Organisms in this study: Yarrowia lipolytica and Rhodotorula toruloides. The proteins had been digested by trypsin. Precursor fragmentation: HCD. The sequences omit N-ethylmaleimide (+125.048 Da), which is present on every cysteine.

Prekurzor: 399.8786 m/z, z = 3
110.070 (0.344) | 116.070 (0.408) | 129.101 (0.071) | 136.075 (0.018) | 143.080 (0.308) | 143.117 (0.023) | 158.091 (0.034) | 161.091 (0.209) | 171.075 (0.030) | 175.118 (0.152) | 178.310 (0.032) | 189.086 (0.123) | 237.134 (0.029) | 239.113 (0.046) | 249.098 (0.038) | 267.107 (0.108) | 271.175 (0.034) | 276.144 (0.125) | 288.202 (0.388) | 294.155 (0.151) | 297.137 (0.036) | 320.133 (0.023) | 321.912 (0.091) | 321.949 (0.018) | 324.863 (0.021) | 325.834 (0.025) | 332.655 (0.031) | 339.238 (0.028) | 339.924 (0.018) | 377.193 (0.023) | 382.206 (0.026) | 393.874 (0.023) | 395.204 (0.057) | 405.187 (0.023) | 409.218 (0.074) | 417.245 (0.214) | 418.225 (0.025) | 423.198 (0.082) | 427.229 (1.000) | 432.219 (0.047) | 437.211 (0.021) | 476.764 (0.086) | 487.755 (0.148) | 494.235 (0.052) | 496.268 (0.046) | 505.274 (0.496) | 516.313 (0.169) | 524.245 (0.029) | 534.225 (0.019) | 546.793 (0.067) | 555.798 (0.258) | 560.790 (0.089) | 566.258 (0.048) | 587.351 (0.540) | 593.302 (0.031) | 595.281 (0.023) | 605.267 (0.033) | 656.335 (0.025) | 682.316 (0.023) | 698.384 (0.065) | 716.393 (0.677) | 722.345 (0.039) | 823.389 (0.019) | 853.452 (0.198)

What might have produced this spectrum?
STGVHEAVELR
Est. probability: 99%

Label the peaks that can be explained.
H immonium (110.070) | y1-NH3 (158.091) | a2 (161.091) | b2-H2O (171.075) | y1 (175.118) | b2 (189.086) | internal VH (237.134) | internal HE-CO (239.113) | internal HE-H2O (249.098) | internal HE (267.107) | y2-NH3 (271.175) | y2 (288.202) | internal GVH (294.155) | b6-H2O²⁺ (297.137) | b7-H2O²⁺ (332.655) | precursor-H2O³⁺ (393.874) | internal TGVH (395.204) | y3 (417.245) | y7-H2O²⁺ (418.225) | internal GVHE (423.198) | y7²⁺ (427.229) | internal VHEA (437.211) | y8²⁺ (476.764) | y9-H2O²⁺ (496.268) | y9²⁺ (505.274) | y4 (516.313) | y10-H2O²⁺ (546.793) | y10²⁺ (555.798) | y5 (587.351) | b7 (682.316) | y6-H2O (698.384) | y6 (716.393) | y7 (853.452)

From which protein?
phosphopyruvate hydratase (AAT19DRAFT_9037, A0A2T0AIZ8, Rhodotorula toruloides), residues 67 to 77 (other genes whose proteins hold it: 3).

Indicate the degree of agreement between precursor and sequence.
By calculation the m/z is 399.8789, which means an error of -0.8 ppm.

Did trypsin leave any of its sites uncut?
Missed cleavages: none.